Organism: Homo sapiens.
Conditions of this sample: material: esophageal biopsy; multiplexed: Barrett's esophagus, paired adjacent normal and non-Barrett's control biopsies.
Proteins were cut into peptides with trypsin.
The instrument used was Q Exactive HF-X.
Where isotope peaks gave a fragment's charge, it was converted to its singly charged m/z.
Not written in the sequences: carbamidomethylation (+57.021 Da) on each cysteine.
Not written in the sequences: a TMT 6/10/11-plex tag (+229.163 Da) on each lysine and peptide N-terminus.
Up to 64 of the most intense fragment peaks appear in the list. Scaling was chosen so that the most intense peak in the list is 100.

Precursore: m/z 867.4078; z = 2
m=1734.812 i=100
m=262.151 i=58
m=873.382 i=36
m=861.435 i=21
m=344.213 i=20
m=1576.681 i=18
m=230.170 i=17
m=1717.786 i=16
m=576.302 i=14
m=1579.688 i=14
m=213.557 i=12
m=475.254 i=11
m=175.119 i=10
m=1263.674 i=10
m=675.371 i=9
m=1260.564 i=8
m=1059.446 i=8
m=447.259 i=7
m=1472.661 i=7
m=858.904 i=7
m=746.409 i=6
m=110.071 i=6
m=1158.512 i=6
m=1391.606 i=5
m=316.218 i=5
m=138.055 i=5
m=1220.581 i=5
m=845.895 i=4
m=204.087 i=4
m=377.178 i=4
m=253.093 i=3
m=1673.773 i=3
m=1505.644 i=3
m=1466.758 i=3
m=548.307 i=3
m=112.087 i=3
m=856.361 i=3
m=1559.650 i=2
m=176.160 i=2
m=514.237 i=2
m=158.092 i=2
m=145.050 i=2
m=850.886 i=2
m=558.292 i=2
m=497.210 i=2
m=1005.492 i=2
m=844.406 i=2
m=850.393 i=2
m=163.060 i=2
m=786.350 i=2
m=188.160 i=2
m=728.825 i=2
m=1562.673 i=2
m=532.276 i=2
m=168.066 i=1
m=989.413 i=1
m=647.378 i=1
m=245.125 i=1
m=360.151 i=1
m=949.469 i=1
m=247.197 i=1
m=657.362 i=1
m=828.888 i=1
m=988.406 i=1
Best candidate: NMTVADSGTNHDSR (confidence 0.99)
Modifications: only the fixed ones
Monoisotopic mass: 1732.8002 Da
Mass error: +0.5 ppm
Species: Homo sapiens
Measured neutral mass: 1732.801 Da
Order not shown by the fragments: T9-N10
Matched peaks:
110.07	H immonium
112.09	R-NH3 immonium
158.09	y1-NH3
175.12	y1
230.17	tag ion
245.13	y2-NH3
253.09	int HD
262.15	y2
316.22	a1
344.21	b1
360.15	y3-NH3
377.18	y3
447.26	a2
475.25	b2
497.21	y4-NH3
514.24	y4
548.31	a3
558.29	b3-H2O
576.30	b3
647.38	a4
657.36	b4-H2O
675.37	b4
746.41	b5
786.35	y7
844.41	b6-NH3
856.36	y8-NH3
861.44	b6
873.38	y8
988.41	y9
989.41	y9 iso1
1005.49	b8
1059.45	y10
1158.51	y11
1220.58	b10
1472.66	b12